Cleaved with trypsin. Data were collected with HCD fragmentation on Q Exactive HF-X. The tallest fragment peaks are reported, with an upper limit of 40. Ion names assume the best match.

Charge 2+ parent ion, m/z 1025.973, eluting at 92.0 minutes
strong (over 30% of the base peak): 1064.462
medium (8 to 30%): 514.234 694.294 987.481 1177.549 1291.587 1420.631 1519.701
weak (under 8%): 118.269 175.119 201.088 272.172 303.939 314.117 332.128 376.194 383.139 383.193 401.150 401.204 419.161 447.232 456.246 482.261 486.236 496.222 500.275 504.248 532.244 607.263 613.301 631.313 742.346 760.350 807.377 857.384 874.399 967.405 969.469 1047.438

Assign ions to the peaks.
y(1) at 175.119; y(3) at 376.194; y(4) at 447.232; y(5) at 607.263; y(6) at 694.294; y(7) at 807.377; y(8) at 967.405; y(9) at 1064.462; y(10) at 1177.549; y(11) at 1291.587; y(12) at 1420.631; y(13) at 1519.701; b(2) at 201.088; b(3) at 332.128; b(4) at 419.161; b(5) at 532.244; b(6) at 631.313; b(7) at 760.350; b(8) at 874.399; b(9) at 987.481; y(9)-NH3 at 1047.438; b(3)-H2O at 314.117; b(4)-H2O at 401.150; b(5)-H2O at 514.234; b(6)-H2O at 613.301; b(7)-H2O at 742.346; b(9)-H2O at 969.469; a(5) at 504.248; LVEN internal at 456.246

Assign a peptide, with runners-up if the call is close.
EAMSLVENLPC[+57.0215]ISC[+57.0215]ASNR, probability 99%

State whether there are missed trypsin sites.
No site was missed.

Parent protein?
Plexin-B2 (Plxnb2, B2RXS4), residues 619 to 636; it is shared, with other genes numbering 1.

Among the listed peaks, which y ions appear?
y1, y3, y4, y5, y6, y7, y8, y9, y10, y11, y12 and y13.

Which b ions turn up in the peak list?
b2, b3, b4, b5, b6, b7, b8 and b9.